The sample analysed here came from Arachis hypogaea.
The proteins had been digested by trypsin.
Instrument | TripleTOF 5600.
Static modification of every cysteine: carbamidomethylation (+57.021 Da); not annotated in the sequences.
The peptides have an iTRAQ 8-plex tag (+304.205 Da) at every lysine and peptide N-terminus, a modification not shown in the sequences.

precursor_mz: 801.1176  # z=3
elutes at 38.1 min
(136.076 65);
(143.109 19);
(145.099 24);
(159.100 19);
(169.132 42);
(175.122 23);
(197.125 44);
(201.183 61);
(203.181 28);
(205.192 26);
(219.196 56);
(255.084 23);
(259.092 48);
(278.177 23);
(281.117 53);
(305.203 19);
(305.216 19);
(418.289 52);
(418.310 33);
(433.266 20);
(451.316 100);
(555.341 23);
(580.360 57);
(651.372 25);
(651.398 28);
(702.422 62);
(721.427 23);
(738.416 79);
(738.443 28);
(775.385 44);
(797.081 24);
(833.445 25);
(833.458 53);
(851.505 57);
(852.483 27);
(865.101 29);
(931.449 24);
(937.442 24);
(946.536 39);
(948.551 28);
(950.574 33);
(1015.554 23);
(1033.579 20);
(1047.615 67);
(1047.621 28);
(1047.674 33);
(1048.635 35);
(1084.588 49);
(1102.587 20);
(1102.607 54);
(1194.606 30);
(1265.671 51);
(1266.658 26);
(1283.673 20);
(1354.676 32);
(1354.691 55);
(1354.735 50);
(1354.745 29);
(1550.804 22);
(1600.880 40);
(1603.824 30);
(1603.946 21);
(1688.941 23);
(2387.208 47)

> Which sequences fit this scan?
IHFMLSSYAPVISAEK (near certain, 99%)

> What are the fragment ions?
451.316 → y1
580.360 → y2
651.398 → y3
738.443 → y4
851.505 → y5
950.574 → y6
1047.621 → y7
418.289 → b1
555.341 → b2
278.177 → b2^2
702.422 → b3
833.458 → b4
946.536 → b5
1033.579 → b6
1283.673 → b8
1354.735 → b9
1550.804 → b11
1015.554 → b6-H2O
1102.607 → b7-H2O
1265.671 → b8-H2O
136.076 → immonium Y

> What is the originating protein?
Tubulin alpha chain (Ahy_A07g033303, A0A445BU13), residues 265 to 280 (shared; other genes: 1).